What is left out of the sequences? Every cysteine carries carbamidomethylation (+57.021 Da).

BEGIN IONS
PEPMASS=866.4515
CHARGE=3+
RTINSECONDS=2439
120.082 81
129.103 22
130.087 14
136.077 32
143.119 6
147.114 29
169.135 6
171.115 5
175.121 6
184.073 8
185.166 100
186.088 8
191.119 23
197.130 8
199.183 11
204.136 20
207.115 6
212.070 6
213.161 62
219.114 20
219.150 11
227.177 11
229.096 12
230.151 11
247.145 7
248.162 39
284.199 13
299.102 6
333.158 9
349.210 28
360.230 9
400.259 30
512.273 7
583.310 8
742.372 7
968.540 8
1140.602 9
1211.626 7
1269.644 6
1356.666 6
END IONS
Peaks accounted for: F immonium = 120.082; y1-H2O = 129.103; y1-NH3 = 130.087; Y immonium = 136.077; y1 = 147.114; a2 = 185.166; int(AN) = 186.088; int(FA-CO) = 191.119; int(IL-CO) = 199.183; b2 = 213.161; int(FA) = 219.114; int(VF-CO) = 219.150; int(IL) = 227.177; int(NN) = 229.096; y2-H2O = 230.151; int(VF) = 247.145; y2 = 248.162; int(FAN) = 333.158; y3 = 349.210; b3 = 360.230; y4 = 512.273; y5 = 583.310
Match: LVFANNSEGDILLRDELDAYTTK [probable, 90%]
Modifications: none; Molecular formula: C114H181N29O40; Matched intensity: 77%; Bonds covered: 7 of 22; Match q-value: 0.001; Order not shown by the fragments: L1-V2, A4-D18

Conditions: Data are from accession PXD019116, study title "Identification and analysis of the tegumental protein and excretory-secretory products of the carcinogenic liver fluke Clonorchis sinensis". The study covers Rattus norvegicus and Clonorchis sinensis. Experimental condition: time: adult stage. Digestion of the proteins employed trypsin. What were the spectra measured on? LTQ Orbitrap Elite.